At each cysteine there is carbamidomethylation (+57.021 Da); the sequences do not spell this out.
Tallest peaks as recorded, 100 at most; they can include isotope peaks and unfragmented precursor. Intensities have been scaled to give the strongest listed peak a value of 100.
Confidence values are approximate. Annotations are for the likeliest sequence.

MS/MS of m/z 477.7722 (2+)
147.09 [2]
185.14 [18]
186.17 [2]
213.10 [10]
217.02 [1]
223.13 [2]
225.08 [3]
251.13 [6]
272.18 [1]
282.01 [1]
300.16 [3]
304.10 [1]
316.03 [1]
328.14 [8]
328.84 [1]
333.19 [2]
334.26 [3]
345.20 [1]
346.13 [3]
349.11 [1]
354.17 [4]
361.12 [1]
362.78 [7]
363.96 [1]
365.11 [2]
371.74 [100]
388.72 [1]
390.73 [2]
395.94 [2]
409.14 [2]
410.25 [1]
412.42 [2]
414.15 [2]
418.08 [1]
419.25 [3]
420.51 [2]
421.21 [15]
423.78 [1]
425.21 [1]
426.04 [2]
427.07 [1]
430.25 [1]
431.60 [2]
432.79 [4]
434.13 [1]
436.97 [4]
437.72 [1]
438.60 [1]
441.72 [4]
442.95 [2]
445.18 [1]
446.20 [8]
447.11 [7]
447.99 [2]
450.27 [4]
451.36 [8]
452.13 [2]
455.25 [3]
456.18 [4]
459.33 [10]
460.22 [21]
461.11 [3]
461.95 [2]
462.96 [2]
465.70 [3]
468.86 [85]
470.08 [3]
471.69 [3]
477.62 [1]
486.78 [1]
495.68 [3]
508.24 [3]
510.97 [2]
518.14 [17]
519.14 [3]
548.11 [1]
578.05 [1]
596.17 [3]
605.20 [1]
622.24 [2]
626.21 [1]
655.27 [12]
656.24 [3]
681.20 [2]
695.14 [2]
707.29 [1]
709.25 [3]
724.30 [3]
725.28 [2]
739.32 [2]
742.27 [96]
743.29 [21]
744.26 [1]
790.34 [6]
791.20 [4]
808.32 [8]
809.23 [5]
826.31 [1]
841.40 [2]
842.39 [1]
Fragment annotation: y5 at 518.14, y6 +H at 655.27, y7 +S at 742.27, y7 2+ at 371.74, y8 +V at 841.40, y8 2+ at 421.21, b2 +LV at 213.10, b3 +S at 300.16, b5 +HA at 508.24, b7 +NS at 709.25, b8 +V at 808.32, y7-H2O at 724.30, b8-H2O at 790.34, a2 at 185.14, a4 at 409.14, precursor-H2O 2+ at 468.86, y5 M+1 at 519.14, y6 M+1 at 656.24, y7 M+1 at 743.29, b8-H2O M+1 at 791.20, b8 M+1 at 809.23, y8 M+1 at 842.39
Candidates, best first: {"LVSHANSVK": "99%"}
Modified residues: none | Precursor error: +0.4 ppm | Intensity explained: 67% | Protein's organism: Escherichia coli | Order taken from the database: N6-S7

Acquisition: In terms of species, the sample is from Escherichia coli. The study asks how formylation or acetylation of initiator methionines affects their oxidation and their enzymatic reduction by methionine sulfoxide reductases. These two runs appear to be in vitro assays of a formylated MobB N-terminal substrate reduced by MsrA or by MsrB. Digestion was done with trypsin. The spectra were recorded with CID fragmentation. MS2 resolution: low (0.5 m/z tolerance).